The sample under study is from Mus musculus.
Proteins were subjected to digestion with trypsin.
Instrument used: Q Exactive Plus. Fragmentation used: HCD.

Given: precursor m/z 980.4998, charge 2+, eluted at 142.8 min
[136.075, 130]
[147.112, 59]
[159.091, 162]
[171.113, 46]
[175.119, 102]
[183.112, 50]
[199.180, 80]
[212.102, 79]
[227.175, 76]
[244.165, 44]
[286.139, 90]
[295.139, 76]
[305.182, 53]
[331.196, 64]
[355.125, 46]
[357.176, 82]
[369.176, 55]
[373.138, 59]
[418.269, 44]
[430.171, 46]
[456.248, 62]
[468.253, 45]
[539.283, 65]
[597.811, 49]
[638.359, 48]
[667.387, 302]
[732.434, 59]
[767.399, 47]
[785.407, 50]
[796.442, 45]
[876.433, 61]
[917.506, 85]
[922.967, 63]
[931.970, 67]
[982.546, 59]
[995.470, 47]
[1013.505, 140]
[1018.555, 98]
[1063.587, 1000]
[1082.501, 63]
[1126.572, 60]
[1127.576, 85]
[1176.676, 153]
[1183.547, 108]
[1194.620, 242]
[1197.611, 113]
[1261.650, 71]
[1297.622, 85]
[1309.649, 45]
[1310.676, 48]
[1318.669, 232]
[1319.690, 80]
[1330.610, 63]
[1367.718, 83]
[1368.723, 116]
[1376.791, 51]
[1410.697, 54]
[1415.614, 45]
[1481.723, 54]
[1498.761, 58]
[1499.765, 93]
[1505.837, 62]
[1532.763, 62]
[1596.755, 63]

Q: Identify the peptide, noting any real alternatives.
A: IGWADVGGWTGQGGSILGTK, 99%

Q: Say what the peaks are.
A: 147.112 y1 +K, 305.182 y3 +GT, 418.269 y4 +L, 732.434 y8, 917.506 y10 +GQ, 1018.555 y11 +T, 1261.650 y13 +GW, 1318.669 y14 +G, 1532.763 y16 +DV, 171.113 b2 +IG, 1082.501 b11-H2O, 159.091 imm. W